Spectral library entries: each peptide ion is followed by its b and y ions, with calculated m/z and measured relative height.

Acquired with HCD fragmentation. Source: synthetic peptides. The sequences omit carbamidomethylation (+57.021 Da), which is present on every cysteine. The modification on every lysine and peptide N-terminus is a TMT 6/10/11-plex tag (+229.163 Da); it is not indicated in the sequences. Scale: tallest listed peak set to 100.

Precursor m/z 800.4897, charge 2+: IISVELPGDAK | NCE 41
<pre>
moz 343.254, i 100, ion b1
moz 358.711, i 2, ion y5^2
moz 376.276, i 28, ion y1
moz 447.313, i 93, ion y2
moz 456.338, i 51, ion b2
moz 543.370, i 68, ion b3
moz 562.340, i 7, ion y3
moz 619.361, i 8, ion y4
moz 642.439, i 28, ion b4
moz 716.414, i 86, ion y5
moz 771.481, i 75, ion b5
moz 829.498, i 14, ion y6
moz 884.565, i 14, ion b6
moz 958.541, i 7, ion y7
moz 1057.609, i 3, ion y8
moz 1144.641, i 5, ion y9
moz 1153.667, i 3, ion b9
moz 1257.725, i 4, ion y10
</pre>

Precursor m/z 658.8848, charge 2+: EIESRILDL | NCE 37
<pre>
moz 132.102, i 4, ion y1
moz 247.129, i 8, ion y2
moz 359.213, i 26, ion b1
moz 360.213, i 5, ion y3
moz 422.740, i 27, ion b5^2
moz 423.240, i 8, ion y7^2
moz 472.297, i 12, ion b2
moz 479.282, i 7, ion b6^2
moz 479.782, i 2, ion y8^2
moz 535.824, i 14, ion b7^2
moz 593.337, i 100, ion b8^2
moz 601.339, i 35, ion b3
moz 688.371, i 5, ion b4
moz 716.430, i 20, ion y6
moz 845.473, i 7, ion y7
moz 957.557, i 1, ion b6
moz 958.557, i 10, ion y8
moz 1070.641, i 2, ion b7
</pre>

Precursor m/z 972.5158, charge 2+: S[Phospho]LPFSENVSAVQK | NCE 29
<pre>
moz 376.276, i 76, ion y1
moz 397.169, i 100, ion b1
moz 504.334, i 73, ion y2
moz 510.253, i 26, ion b2
moz 603.403, i 37, ion y3
moz 674.440, i 28, ion y4
moz 717.893, i 9, ion y11^2
moz 754.374, i 12, ion b4
moz 761.472, i 55, ion y5
moz 774.435, i 3, ion y12^2
moz 841.406, i 2, ion b5
moz 860.540, i 15, ion y6
moz 970.448, i 6, ion b6
moz 974.583, i 25, ion y7
moz 1084.491, i 5, ion b7
moz 1103.626, i 11, ion y8
moz 1183.560, i 6, ion b8
moz 1190.658, i 13, ion y9
moz 1270.592, i 1, ion b9
moz 1337.726, i 3, ion y10
moz 1434.779, i 63, ion y11
moz 1440.697, i 4, ion b11
moz 1547.863, i 11, ion y12
moz 1568.756, i 2, ion b12
</pre>